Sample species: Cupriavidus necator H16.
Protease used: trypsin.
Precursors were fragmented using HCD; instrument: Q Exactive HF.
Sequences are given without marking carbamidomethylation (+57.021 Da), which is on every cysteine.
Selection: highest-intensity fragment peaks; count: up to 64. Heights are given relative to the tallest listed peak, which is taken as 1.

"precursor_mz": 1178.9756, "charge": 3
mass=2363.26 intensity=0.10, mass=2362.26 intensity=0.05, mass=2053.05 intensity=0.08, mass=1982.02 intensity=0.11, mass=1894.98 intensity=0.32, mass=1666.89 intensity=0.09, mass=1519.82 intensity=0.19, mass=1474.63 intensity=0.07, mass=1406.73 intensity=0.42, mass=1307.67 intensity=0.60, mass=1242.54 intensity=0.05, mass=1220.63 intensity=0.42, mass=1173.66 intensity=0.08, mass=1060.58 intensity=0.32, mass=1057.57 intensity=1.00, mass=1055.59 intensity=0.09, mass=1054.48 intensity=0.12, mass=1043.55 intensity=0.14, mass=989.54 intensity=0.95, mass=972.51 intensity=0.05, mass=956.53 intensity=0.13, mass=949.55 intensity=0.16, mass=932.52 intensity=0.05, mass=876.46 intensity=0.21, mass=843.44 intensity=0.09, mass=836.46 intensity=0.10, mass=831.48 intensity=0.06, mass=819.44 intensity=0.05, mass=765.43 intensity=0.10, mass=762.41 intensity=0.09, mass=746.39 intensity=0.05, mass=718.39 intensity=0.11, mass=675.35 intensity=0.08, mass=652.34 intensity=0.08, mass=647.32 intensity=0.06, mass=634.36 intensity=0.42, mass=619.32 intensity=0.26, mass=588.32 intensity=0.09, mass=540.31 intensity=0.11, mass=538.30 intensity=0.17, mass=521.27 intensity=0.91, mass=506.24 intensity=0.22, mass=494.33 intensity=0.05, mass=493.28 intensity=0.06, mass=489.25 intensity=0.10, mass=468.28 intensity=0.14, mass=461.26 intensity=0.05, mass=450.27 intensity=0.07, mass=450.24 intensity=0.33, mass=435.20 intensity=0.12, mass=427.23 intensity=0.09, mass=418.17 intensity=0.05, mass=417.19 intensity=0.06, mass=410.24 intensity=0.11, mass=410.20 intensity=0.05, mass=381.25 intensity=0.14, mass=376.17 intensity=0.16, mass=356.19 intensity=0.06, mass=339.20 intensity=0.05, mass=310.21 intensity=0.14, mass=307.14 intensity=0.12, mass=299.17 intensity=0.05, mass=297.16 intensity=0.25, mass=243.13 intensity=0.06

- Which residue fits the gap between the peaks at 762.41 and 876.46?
  That is a gap of 114.05, so it matches asparagine (N) (residue mass 114.04).

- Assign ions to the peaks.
  307.14,y2
435.20,y3
506.24,y4
619.32,y5
718.39,y6
831.48,y7
1057.57,y9
1220.63,y10
1307.67,y11
1406.73,y12
1519.82,y13
1666.89,y14
1894.98,y16
1982.02,y17
2053.05,y18
2362.26,y21
450.24,b4
521.27,b5
634.36,b6
762.41,b7
876.46,b8
989.54,b9
1060.58,b10
1173.66,b11
417.19,y3-18
418.17,y3-17
972.51,b9-17
1043.55,b10-17
493.28,a5
243.13,int EL
297.16,int PQA
299.17,int NLA
310.21,int LPV
339.20,int LPQ
356.19,int LQN
376.17,int PMF
381.25,int ALPV
410.24,int LPQA
427.23,int ALQN
468.28,int PVIAS
489.25,int PMFI
538.30,int PQALQ
588.32,int PMFIV
652.34,int PQALQN
675.35,int PMFIVS
2363.26,y21+i

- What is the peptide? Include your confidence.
  1. [-17.0265]-QLPQALQNLALPVIASPMFIVSYPELVLAQCK	0.99